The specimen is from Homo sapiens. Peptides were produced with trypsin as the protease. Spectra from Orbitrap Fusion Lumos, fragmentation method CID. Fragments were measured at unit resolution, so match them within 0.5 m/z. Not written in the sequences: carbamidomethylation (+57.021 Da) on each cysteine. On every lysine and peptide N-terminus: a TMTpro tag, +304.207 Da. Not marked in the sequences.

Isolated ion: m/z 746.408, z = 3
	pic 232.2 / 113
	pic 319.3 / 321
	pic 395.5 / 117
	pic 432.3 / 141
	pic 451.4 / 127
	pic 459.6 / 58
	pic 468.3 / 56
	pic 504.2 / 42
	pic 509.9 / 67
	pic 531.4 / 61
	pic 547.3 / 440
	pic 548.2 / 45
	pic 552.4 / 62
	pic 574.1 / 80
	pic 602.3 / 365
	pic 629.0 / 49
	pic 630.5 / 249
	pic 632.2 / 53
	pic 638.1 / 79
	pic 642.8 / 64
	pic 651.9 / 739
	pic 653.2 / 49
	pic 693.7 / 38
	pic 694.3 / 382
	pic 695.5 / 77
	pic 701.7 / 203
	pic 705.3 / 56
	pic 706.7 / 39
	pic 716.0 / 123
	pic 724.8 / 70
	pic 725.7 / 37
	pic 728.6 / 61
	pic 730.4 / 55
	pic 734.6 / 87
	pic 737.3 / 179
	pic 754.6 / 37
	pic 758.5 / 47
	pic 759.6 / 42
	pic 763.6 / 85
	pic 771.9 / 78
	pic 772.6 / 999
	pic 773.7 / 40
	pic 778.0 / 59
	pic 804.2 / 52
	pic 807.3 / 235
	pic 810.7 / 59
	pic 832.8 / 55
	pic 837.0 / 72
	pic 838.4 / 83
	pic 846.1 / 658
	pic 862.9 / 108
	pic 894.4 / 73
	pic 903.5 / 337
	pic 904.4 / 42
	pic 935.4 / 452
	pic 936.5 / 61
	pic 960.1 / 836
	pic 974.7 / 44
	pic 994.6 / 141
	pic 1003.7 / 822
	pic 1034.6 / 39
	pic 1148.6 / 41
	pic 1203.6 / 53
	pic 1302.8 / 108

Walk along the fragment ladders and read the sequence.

The uncharged mass of the precursor at m/z 746.408 (3+) is 2236.202 Da.

From the C-terminus, the y series, with water plus one proton (19.018) as its origin:
y2 232.2: +213.2 = perhaps G + R, or N + V (order unknown)
y3 319.3: +87.1 = S
y4 432.3: +113.0 = L/I
y5 547.3: +115.0 = D
y6 694.3: +147.0 = F
y7 807.3: +113.0 = L/I
y8 935.4: +128.1 = Q
y9 1034.6: +99.2 = V
y ion 1148.6: +114.0 = possibly N, or G + G
From the last y ion to the whole peptide (MH+): 1088.6 = an unassigned stretch

b-ion series, N-terminus onward, starting at 1.007 (a proton):
b2 531.4: +530.4 = perhaps E + P, or L/I + L/I, after taking off the terminal +304.21 (order unknown)
b3 630.5: +99.1 = V
b4 701.7: +71.2 = A
b5 758.5: +56.8 = G
b7 974.7: +216.2 = perhaps D + T, or E + S (order unknown)
b ion 1203.6: +228.9 = perhaps D + N, or Q + T (order unknown)
b ion 1302.8: +99.2 = V

Joining the ladders at b 974.7 and y 1148.6: 114.9 = D

So far the sequence reads [530.4]VAG[216.2]D[114.0]VQLFDLS[213.2], with masses in place of the unread parts. L stands for leucine or isoleucine, which have the same mass.

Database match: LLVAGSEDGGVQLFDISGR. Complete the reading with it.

530.4 Da is [TMTpro]-LL, whose residues add up to 530.375.
216.2 Da is SE, whose residues add up to 216.075.
114.0 Da is GG, whose residues add up to 114.043.
213.2 Da is GR, whose residues add up to 213.123.
Total: 2236.202 Da calculated, 2236.202 Da from the precursor.

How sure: 99%
Peak annotations: {"y2": 232.2, "y3": 319.3, "y4": 432.3, "y5": 547.3, "y6": 694.3, "y7": 807.3, "y8": 935.4, "y8 2+": 468.3, "y9": 1034.6, "y11": 1148.6, "b2": 531.4, "b3": 630.5, "b4": 701.7, "b5": 758.5, "b7": 974.7, "b9 2+": 574.1, "b10": 1203.6, "b11": 1302.8, "b11 2+": 651.9, "b12 2+": 716.0, "b13 2+": 772.6, "b14 2+": 846.1, "b15 2+": 903.5, "b16 2+": 960.1, "b17 2+": 1003.7, "b13-H2O 2+": 763.6, "b14-H2O 2+": 837.0, "b17-H2O 2+": 994.6, "b10 2+ or a3": 602.3, "y5 13C": 548.2, "y6 13C": 695.5, "y8 13C": 936.5}